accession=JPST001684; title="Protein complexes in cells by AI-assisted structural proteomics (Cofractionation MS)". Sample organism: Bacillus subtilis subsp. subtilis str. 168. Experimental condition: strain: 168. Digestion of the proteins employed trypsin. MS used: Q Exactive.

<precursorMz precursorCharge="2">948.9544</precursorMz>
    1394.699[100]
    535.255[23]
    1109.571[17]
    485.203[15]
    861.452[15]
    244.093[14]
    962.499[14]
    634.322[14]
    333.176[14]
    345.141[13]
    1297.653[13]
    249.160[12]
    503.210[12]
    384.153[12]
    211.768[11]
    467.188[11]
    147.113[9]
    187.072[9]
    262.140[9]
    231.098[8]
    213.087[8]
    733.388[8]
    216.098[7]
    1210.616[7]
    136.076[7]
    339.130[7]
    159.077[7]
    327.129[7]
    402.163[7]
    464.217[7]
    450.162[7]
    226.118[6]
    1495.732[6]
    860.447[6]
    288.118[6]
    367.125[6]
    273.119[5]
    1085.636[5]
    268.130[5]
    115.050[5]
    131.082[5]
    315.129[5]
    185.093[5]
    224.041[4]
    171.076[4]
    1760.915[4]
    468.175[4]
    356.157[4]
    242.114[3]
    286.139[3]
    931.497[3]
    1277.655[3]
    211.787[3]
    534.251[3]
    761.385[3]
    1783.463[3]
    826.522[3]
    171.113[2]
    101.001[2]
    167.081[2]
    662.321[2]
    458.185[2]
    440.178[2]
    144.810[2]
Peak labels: 115.050 (internal GG); 131.082 (a2); 147.113 (y1); 159.077 (b2); 167.081 (internal PS-H2O); 171.113 (internal AV); 185.093 (internal PS); 187.072 (internal GE); 213.087 (internal ET-H2O); 216.098 (b3); 231.098 (internal ET); 244.093 (internal GGE); 262.140 (y2); 268.130 (internal TPS-H2O); 273.119 (b4); 286.139 (internal TPS); 288.118 (internal GET); 315.129 (internal AGGE); 333.176 (y3); 345.141 (internal GGET); 384.153 (b5-H2O); 402.163 (b5); 464.217 (y4); 485.203 (b6-H2O); 503.210 (b6); 535.255 (y5); 634.322 (y6); 733.388 (y7); 861.452 (y9); 962.499 (y10); 1109.571 (y11); 1210.616 (y12); 1297.653 (y13); 1394.699 (y14)
Call: SAGGETPSTFTGAVVAMADK
Certainty: 99%
Chemical formula: C80H129N21O30S
Theoretical neutral mass: 1895.8935 Da
Mass error: +0.4 ppm
Backbone bonds with an ion: 17 of 19
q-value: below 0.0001
Protein match: Glycine--tRNA ligase beta subunit (glyS, P54381)
Residues: 438-457
Precursor neutral mass: 1895.894 Da